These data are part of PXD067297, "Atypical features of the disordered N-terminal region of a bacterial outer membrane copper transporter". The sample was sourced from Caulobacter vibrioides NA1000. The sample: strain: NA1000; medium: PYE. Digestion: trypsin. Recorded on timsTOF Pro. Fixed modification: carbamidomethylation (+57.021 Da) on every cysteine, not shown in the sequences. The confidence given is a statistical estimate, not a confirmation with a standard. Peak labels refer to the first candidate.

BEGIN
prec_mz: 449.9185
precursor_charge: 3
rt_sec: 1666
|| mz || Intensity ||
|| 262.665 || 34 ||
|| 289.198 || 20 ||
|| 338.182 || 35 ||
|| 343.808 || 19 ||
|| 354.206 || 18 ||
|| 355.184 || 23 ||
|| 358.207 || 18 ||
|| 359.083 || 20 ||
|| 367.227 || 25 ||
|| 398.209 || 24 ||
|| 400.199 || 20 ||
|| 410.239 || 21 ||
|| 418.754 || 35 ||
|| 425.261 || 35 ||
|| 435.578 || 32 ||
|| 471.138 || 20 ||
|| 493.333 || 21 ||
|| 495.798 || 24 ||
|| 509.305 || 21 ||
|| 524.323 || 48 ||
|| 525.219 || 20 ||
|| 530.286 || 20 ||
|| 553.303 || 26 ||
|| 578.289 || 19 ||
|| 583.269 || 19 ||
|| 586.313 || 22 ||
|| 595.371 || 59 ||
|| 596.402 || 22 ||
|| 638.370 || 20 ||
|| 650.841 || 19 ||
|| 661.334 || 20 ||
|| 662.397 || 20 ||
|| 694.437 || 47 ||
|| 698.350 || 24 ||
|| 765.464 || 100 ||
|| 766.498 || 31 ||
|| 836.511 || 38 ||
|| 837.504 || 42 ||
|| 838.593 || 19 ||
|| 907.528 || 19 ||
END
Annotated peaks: 765.464 y7, 595.371 y5, 524.323 y4, 694.437 y6, 836.511 y8, 418.754 y8^2+, 425.261 y3, 262.665 y4^2+, 410.239 y8-NH3^2+, 583.269 b7, 907.528 y9
Candidate sequences:
* SAPNAAAAVAVHLR (prob. 90%)
PTMs: none; Precursor error: -6.1 ppm; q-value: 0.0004; Taxon: Caulobacter vibrioides; Observed mass: 1346.734 Da; Stretches of unproven order: S1-A5, H12-R14